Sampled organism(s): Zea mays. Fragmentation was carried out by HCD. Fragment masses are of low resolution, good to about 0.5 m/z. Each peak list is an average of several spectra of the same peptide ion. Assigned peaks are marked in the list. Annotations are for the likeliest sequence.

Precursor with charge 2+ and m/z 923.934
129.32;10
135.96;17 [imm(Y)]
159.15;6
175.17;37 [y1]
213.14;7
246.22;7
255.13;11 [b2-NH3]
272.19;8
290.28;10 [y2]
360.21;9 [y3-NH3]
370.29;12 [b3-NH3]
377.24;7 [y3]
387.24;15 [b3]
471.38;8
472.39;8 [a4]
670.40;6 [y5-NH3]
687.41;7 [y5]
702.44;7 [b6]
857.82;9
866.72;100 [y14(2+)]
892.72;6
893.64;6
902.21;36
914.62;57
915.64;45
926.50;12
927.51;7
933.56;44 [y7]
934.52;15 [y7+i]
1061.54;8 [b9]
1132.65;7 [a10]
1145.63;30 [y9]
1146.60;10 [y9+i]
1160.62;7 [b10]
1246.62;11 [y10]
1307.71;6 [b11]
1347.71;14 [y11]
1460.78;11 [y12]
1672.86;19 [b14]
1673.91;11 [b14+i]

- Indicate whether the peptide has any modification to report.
  No, there is none to report.

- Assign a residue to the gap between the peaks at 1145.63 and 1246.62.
  They sit 100.99 apart, and that matches threonine (T) (residue mass 101.05).

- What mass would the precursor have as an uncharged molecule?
  1845.853 Da; that is (m/z − 1.00728) times 2.

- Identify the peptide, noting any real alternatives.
    DRDITTPDFVFYSDR (confident, 99%)

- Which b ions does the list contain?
  b3, b6, b9, b10, b11 and b14.

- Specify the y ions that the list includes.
  y1, y2, y3, y5, y7, y9, y10, y11, y12 and y14.

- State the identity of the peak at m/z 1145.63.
  Peak m/z 1145.63 -> y9: the last 9 residues (PDFVFYSDR), charge 1+.

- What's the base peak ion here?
  The ion observed at m/z 866.72 is y14(2+). It represents the last 14 residues (RDITTPDFVFYSDR), charge 2+.